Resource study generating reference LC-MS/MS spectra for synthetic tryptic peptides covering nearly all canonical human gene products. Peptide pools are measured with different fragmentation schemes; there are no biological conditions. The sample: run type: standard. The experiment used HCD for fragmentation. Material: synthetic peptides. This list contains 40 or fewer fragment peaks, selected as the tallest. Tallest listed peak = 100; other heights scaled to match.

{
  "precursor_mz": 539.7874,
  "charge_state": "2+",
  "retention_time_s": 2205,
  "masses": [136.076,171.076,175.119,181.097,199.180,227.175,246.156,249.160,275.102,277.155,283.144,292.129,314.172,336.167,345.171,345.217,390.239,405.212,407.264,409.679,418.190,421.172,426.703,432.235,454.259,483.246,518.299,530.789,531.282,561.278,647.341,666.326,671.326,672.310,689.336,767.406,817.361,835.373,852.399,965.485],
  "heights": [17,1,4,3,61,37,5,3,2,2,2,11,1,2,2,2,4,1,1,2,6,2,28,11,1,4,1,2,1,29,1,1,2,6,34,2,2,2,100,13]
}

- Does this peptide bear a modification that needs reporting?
  No.

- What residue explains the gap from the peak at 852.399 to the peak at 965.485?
  The gap amounts to 113.086; the matching residue is leucine or isoleucine (L/I) at residue mass 113.084.

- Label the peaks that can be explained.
  175.119: y1+ +R
246.156: y2+ +A
432.235: y3+ +W
561.278: y4+ +E
689.336: y5+ +Q
345.171: y5++
852.399: y6+ +Y
426.703: y6++
965.485: y7+ +L
483.246: y7++
227.175: b2+ +LL
390.239: b3+ +Y
518.299: b4+ +Q
647.341: b5+ +E
671.326: y5-H2O+
672.310: y5-NH3+
336.167: y5-H2O++
835.373: y6-NH3+
418.190: y6-NH3++
199.180: a2+
249.160: int(LY-CO)
277.155: int(LY)
292.129: int(YQ)
405.212: int(LYQ)
421.172: int(YQE)
136.076: imm. Y

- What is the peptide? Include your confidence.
  LLYQEWAR (prob. 0.99)